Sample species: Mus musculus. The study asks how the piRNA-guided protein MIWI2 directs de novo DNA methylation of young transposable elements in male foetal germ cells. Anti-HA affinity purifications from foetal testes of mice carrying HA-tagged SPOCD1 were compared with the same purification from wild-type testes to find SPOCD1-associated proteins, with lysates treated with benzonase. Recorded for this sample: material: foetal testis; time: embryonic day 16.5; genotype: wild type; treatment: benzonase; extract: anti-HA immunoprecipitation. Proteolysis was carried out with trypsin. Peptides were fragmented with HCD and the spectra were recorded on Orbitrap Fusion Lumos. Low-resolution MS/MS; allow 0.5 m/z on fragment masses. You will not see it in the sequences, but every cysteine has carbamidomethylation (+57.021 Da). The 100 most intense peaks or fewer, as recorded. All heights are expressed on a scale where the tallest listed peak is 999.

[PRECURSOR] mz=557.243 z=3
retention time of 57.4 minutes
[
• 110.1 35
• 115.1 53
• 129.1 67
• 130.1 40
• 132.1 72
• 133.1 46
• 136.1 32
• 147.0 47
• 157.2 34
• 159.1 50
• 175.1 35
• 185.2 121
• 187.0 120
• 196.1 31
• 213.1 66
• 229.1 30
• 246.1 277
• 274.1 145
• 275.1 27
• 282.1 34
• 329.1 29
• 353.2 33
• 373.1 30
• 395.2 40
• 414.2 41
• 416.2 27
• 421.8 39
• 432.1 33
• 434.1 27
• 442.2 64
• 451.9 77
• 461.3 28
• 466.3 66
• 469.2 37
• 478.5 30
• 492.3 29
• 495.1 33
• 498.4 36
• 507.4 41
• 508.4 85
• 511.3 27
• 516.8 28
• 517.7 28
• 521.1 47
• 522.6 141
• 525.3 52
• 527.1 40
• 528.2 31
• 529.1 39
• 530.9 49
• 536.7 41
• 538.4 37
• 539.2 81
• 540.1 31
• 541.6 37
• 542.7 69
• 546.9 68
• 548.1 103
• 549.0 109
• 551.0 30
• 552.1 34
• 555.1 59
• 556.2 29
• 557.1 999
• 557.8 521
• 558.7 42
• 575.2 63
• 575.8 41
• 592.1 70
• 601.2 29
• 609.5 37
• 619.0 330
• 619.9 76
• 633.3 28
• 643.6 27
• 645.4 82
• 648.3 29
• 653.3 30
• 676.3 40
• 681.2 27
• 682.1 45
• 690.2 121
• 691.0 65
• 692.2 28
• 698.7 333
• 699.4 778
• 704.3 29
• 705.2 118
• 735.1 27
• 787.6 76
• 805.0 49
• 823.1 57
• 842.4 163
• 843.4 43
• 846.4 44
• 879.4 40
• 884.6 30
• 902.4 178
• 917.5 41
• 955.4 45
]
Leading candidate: SWCSGHLHLCCPR
Reliability: 0.99
Mods: only the fixed ones; Calculated mass: 1668.7072 Da; Intensity explained: 23%; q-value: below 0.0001; Protein's organism: Mus musculus; Residues the ladder does not order: S1-W2, C10-P12
Assignments: 110.1: imm. H, 159.1: imm. W, 175.1: y1, 246.1: a2, 274.1: b2, 434.1: b3, 466.3: y11+++, 521.1: b4, 546.9: y8++, 592.1: y4, 619.0: y10++, 698.7: y11++, 705.2: y5, 842.4: y6, 843.4: y6 iso1, 955.4: y7